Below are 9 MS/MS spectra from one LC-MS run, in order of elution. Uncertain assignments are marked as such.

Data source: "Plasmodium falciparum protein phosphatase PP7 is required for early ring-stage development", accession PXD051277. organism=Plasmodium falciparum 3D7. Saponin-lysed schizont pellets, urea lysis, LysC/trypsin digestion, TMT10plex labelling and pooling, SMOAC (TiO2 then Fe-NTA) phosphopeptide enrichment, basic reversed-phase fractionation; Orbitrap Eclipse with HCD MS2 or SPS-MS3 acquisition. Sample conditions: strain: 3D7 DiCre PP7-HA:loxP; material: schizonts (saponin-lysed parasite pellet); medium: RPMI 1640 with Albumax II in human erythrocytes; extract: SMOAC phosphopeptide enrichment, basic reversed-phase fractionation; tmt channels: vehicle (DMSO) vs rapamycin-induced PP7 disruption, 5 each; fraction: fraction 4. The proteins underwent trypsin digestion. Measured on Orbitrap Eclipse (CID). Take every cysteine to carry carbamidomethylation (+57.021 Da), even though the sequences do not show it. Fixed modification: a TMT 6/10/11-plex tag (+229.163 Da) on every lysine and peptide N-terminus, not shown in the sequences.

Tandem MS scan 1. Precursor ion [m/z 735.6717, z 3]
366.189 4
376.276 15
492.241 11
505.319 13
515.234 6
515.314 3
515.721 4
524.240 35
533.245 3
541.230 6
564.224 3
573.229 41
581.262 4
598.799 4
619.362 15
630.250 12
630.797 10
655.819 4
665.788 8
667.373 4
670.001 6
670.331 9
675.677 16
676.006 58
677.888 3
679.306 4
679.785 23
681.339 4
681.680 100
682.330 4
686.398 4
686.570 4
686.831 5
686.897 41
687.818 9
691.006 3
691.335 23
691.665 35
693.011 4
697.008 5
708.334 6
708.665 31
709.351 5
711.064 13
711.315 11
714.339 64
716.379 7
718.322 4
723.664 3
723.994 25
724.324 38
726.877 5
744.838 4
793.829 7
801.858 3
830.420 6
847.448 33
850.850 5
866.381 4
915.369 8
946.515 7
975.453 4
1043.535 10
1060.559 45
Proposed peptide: REM[Oxidation]S[Phospho]SNDNVNNNEK
Match confidence: 90%
Runners-up: REM[Oxidation]SS[Phospho]NDNVNNNEK, probability 5%
Mods: oxidation on M3 and phosphorylation on S4; Chemical formula: C78[13C]8H144N25[15N]2O36PS; Precursor error: -0.1 ppm; Protein match: Major facilitator superfamily-related transporter, putative (PF3D7_1129900, Q8II64)
Fragment assignments for the first candidate:
376.276	y1
505.319	y2
619.362	y3
847.448	y5
946.515	y6
1060.559	y7
515.314	b2
515.721	b6++
573.229	b7++
630.250	b8++
679.785	b9++
793.829	b11++
850.850	b12++
915.369	b13++
716.379	y4-NH3
830.420	y5-NH3
1043.535	y7-NH3
366.189	b4-H3PO4++
524.240	b7-H3PO4++
564.224	b7-H2O++
581.262	b8-H3PO4++
630.797	b9-H3PO4++
687.818	b10-H3PO4++
744.838	b11-H3PO4++
801.858	b12-H3PO4++
866.381	b13-H3PO4++
714.339	precursor-CH4SO+++

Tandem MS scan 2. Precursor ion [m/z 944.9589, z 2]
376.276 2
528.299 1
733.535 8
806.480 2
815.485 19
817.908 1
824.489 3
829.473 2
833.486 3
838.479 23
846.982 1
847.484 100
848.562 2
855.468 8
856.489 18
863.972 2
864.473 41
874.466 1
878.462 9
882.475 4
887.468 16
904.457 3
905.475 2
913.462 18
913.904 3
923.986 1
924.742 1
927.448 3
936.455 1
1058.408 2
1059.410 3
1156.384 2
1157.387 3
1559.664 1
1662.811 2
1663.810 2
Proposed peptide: ATGS[Phospho]S[Phospho]M[Oxidation]TDKK
Match confidence: 45%
Runners-up: AT[Phospho]GSS[Phospho]M[Oxidation]TDKK, probability 15%; ATGS[Phospho]SM[Oxidation]T[Phospho]DKK, probability 15%; ATGSS[Phospho]M[Oxidation]T[Phospho]DKK, probability 5%
Protein match: Major facilitator superfamily-related transporter, putative (PF3D7_0914700, Q8I305)
Fragment assignments for the first candidate:
376.276	y1
733.535	y2
848.562	y3
1156.384	b8
528.299	b4-H3PO4
1058.408	b8-H3PO4
936.455	precursor-NH3++
1157.387	b8 isotope

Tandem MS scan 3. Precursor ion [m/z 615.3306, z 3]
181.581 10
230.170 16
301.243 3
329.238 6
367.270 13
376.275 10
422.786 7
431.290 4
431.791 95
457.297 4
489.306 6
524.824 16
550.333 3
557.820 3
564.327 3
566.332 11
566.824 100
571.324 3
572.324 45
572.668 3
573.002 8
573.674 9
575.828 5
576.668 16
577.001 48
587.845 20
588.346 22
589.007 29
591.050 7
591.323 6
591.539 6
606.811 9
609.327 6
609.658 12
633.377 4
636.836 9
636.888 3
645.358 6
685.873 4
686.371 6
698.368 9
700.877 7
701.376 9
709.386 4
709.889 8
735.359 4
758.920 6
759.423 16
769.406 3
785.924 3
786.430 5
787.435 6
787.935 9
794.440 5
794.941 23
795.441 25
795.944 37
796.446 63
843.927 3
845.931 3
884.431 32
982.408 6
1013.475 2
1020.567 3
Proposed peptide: VQDGS[Phospho]ADEKK
Match confidence: 99%
Mods: phosphorylation on S5; Chemical formula: C67[13C]12H134N16[15N]3O28P; Precursor error: +0.1 ppm; Protein match: Uncharacterized protein (PF3D7_1026000, Q8IJE1)
Fragment assignments:
376.275	y1
367.270	y2++
431.791	y3++
489.306	y4++
524.824	y5++
636.836	y7++
329.238	b1
457.297	b2
572.324	b3
982.408	b7
422.786	y3-H2O++
587.845	y7-H3PO4++
645.358	y8-H3PO4++
709.386	y9-H3PO4++
698.368	b5-H3PO4
769.406	b6-H3PO4
884.431	b7-H3PO4
1013.475	b8-H3PO4
685.873	b9-H3PO4++
301.243	a1
609.327	precursor-H2O+++
609.658	precursor-NH3+++
230.170	intact tag
588.346	y7-H3PO4++ isotope
686.371	b9-H3PO4++ isotope

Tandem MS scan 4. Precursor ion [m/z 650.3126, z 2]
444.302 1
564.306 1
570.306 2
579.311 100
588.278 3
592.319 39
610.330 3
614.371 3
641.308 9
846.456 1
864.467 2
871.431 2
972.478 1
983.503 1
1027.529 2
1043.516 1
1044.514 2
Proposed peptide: TITS[Phospho]SYYR
Match confidence: 65%
Runners-up: TIT[Phospho]SSYYR, probability 20%
Protein match: Ras-related protein Rab-1B (PF3D7_0512600, A0A5K1K8H7)
Fragment assignments for the first candidate:
588.278	y4
444.302	b2
871.431	y7-H3PO4
614.371	b4-H3PO4
864.467	b6-H3PO4
1027.529	b7-H3PO4
641.308	precursor-H2O++

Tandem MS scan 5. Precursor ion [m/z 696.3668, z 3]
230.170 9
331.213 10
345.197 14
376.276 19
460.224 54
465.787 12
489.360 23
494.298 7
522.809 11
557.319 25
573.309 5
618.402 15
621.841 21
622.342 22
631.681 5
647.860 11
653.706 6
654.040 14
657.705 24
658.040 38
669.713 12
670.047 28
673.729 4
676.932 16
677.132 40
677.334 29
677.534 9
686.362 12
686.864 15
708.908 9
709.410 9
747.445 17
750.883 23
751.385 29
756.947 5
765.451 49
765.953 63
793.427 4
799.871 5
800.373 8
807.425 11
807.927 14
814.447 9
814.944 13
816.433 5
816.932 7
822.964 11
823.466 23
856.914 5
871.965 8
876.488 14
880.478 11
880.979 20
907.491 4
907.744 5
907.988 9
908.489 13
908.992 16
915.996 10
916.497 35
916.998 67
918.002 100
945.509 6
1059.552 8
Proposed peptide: DDIKGGS[Phospho]EEEIK
Match confidence: 99%
Mods: phosphorylation on S7; Chemical formula: C78[13C]12H151N17[15N]3O33P; Precursor error: -0.9 ppm; Protein match: Acyl-CoA synthetase (PF3D7_1200700, Q8I638)
Fragment assignments:
376.276	y1
489.360	y2
618.402	y3
747.445	y4
876.488	y5
814.447	y10++
345.197	b1
460.224	b2
573.309	b3
465.787	b4++
494.298	b5++
522.809	b6++
799.871	b10++
945.509	y6-H3PO4
1059.552	y8-H3PO4
708.908	y9-H3PO4++
765.451	y10-H3PO4++
822.964	y11-H3PO4++
557.319	b7-H3PO4++
621.841	b8-H3PO4++
686.362	b9-H3PO4++
750.883	b10-H3PO4++
807.425	b11-H3PO4++
230.170	intact tag
622.342	b8-H3PO4++ isotope
686.864	b9-H3PO4++ isotope
709.410	y9-H3PO4++ isotope
751.385	b10-H3PO4++ isotope
765.953	y10-H3PO4++ isotope
800.373	b10++ isotope
807.927	b11-H3PO4++ isotope
814.944	y10++ isotope

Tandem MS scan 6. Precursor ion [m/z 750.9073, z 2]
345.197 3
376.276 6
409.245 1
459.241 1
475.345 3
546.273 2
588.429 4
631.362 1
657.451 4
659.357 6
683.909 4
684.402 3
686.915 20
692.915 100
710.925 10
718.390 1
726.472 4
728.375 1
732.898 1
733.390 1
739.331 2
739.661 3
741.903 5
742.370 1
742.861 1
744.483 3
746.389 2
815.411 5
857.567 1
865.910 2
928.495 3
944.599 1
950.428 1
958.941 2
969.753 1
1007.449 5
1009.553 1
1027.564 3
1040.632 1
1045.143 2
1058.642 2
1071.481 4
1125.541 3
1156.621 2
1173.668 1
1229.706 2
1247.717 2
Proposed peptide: DNSISS[Phospho]IVK
Match confidence: 98%
Mods: phosphorylation on S6; Chemical formula: C56[13C]8H112N13[15N]2O23P; Precursor error: -0.1 ppm; Protein match: AP2 domain transcription factor, putative (PF3D7_0613800, C6KSY0)
Fragment assignments:
376.276	y1
475.345	y2
588.429	y3
1156.621	y8
345.197	b1
459.241	b2
546.273	b3
659.357	b4
746.389	b5
1125.541	b8
657.451	y4-H3PO4
744.483	y5-H3PO4
857.567	y6-H3PO4
944.599	y7-H3PO4
1058.642	y8-H3PO4
728.375	b5-H2O
815.411	b6-H3PO4
928.495	b7-H3PO4
1027.564	b8-H3PO4
631.362	a4
718.390	a5
741.903	precursor-H2O++

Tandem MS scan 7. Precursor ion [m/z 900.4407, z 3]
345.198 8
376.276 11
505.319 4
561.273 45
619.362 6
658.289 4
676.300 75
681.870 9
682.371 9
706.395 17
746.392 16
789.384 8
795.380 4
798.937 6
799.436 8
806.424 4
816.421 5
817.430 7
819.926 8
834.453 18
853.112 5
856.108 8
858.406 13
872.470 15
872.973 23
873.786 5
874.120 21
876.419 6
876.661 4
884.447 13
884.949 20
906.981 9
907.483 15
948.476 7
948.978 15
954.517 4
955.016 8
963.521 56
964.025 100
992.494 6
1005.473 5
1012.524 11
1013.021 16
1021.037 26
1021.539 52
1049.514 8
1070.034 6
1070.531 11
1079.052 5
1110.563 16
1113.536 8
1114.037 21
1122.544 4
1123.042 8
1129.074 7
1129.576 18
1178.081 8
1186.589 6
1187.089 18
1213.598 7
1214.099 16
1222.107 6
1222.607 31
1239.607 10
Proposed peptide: DTDDIS[Phospho]FKEFEQSNEK
Match confidence: 99%
Mods: phosphorylation on S6; Chemical formula: C106[13C]12H183N23[15N]3O43P; Precursor error: +0.7 ppm; Protein match: Protein CINCH (PF3D7_0407800, Q9U0K8)
Fragment assignments:
376.276	y1
505.319	y2
619.362	y3
706.395	y4
834.453	y5
1110.563	y7
1239.607	y8
798.937	y9++
872.470	y10++
1070.034	y13++
345.198	b1
561.273	b3
676.300	b4
789.384	b5
795.380	b9++
817.430	y5-NH3
906.981	y11-H3PO4++
963.521	y12-H3PO4++
1021.037	y13-H3PO4++
1129.074	y15-H3PO4++
658.289	b4-H2O
858.406	b6-H3PO4
1005.473	b7-H3PO4
681.870	b8-H3PO4++
746.392	b9-H3PO4++
819.926	b10-H3PO4++
884.447	b11-H3PO4++
948.476	b12-H3PO4++
1113.536	b15-H3PO4++
682.371	b8-H3PO4++ isotope
799.436	y9++ isotope
872.973	y10++ isotope
884.949	b11-H3PO4++ isotope
907.483	y11-H3PO4++ isotope
948.978	b12-H3PO4++ isotope
964.025	y12-H3PO4++ isotope
1021.539	y13-H3PO4++ isotope
1070.531	y13++ isotope
1129.576	y15-H3PO4++ isotope

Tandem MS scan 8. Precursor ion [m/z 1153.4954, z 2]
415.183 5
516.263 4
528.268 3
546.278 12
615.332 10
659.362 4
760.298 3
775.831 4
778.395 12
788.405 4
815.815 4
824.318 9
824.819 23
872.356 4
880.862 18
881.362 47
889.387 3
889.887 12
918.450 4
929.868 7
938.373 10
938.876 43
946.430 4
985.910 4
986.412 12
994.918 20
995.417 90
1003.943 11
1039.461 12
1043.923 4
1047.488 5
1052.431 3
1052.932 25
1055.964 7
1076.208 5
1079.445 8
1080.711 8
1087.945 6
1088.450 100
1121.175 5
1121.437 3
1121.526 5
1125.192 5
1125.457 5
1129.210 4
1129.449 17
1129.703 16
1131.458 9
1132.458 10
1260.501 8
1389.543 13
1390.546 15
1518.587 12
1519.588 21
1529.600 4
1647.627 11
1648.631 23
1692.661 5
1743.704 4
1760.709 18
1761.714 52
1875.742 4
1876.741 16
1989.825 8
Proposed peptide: DGNVYT[Phospho]GDEEEEIDIDAI
Match confidence: 95%
Mods: phosphorylation on T6; Chemical formula: C91[13C]4H146N20[15N]O43P; Precursor error: +1.6 ppm; Protein match: Eukaryotic translation initiation factor 5, putative (PF3D7_1206700, Q8I5X8)
Fragment assignments:
546.278	y5
659.362	y6
788.405	y7
516.263	b3
615.332	b4
778.395	b5
1131.458	b8
1260.501	b9
1389.543	b10
1518.587	b11
1647.627	b12
1760.709	b13
1875.742	b14
528.268	y5-H2O
918.450	b7-H3PO4
1132.458	b8 isotope
1390.546	b10 isotope
1519.588	b11 isotope

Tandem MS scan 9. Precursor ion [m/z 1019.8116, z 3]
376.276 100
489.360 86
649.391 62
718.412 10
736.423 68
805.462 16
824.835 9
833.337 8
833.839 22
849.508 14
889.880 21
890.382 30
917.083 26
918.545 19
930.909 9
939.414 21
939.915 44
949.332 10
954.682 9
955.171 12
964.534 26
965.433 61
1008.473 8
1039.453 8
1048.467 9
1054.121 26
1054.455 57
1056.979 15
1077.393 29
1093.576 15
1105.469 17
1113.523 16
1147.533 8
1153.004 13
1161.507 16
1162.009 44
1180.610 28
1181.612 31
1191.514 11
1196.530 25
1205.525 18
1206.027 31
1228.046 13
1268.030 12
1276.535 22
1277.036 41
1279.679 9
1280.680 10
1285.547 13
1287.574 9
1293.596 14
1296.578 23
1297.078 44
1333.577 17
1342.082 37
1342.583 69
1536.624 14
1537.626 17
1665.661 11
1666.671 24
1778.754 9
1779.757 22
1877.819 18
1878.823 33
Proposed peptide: SY[Phospho]CNDQSTGTLEIVSEDLSCLK
Match confidence: 95%
Mods: phosphorylation on Y2; Chemical formula: C119[13C]8H208N29[15N]2O49PS2; Precursor error: +0.1 ppm; Protein match: Hypoxanthine phosphoribosyltransferase (PF3D7_1012400, Q8IJS1)
Fragment assignments:
376.276	y1
489.360	y2
649.391	y3
736.423	y4
849.508	y5
964.534	y6
1093.576	y7
1180.610	y8
1279.679	y9
949.332	b5
1077.393	b6
1536.624	b11
1665.661	b12
1778.754	b13
1877.819	b14
718.412	y4-H2O
1181.612	y8 isotope
1280.680	y9 isotope
1537.626	b11 isotope
1878.823	b14 isotope